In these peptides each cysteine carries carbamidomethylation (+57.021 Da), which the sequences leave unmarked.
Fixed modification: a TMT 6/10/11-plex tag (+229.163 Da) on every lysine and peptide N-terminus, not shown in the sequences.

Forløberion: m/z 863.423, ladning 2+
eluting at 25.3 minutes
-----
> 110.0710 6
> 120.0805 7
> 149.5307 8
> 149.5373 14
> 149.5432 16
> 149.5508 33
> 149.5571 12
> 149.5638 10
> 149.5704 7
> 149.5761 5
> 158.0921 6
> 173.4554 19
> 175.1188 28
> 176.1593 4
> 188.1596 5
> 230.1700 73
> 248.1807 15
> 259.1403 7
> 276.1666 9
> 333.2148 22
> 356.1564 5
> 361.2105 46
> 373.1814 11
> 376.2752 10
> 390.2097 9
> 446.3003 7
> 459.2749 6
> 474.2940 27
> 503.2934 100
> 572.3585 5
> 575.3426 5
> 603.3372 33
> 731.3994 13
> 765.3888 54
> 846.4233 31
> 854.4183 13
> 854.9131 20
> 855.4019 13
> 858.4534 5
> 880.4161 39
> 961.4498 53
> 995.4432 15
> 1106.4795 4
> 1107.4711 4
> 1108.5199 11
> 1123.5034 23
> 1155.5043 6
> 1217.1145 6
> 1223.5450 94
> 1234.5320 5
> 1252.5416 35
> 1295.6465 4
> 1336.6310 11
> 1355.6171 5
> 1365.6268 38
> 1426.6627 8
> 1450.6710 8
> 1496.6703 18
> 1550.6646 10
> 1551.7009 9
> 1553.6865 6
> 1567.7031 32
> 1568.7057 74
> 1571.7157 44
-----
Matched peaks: y1 +R 175.1188; y2 +T 276.1666; y3 +N 390.2097; y4 +I 503.2934; y6 +FD 765.3888; y7 +D 880.4161; y8 +D 995.4432; y9 +Q 1123.5034; y10 +E 1252.5416; y11 +I 1365.6268; b1 +M 361.2105; b2 +I 474.2940; b3 +E 603.3372; b4 +Q 731.3994; b5 +D 846.4233; b6 +D 961.4498; b7 +F 1108.5199; b8 +D 1223.5450; b9 +I 1336.6310; b10 +N 1450.6710; y1-NH3 158.0921; y2-NH3 259.1403; y3-NH3 373.1814; y9-NH3 1106.4795; y10-H2O 1234.5320; a1 333.2148; a2 446.3003; a3 575.3426; parent-H2O++ 854.4183; parent-NH3++ 854.9131; imm. F 120.0805; whole tag 230.1700
Interpretation: MIEQDDFDINTR, confident
Elemental formula: C70[13C]4H117N18[15N]O26S
Calculated monoisotopic mass: 1724.8242 Da
Share of listed intensity explained: 67%
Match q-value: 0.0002
From protein: Bifunctional UDP-N-acetylglucosamine 2-epimerase/N-acetylmannosamine kinase (GNE, Q9Y223)
Location: 60-71
Taxon: Homo sapiens
Observed mass: 1724.831 Da
Stretches of unproven order: none
Probably mixed in: AASIYSSWAEEQR/2 at m/z 863.94, with b3 459.2749; b4 572.3585; y9 1155.5043; b10 1295.6465; y11 1355.6171; y12 1426.6627

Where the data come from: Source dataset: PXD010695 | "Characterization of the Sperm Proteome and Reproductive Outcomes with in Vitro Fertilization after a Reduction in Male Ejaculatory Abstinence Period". Origin (species): Homo sapiens. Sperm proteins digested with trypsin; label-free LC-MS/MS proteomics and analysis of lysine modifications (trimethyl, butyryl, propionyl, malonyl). Recorded for this sample: material: sperm from semen; clinical group: normal. Proteins were cut into peptides with trypsin. How were the spectra acquired? On Orbitrap Fusion, using HCD.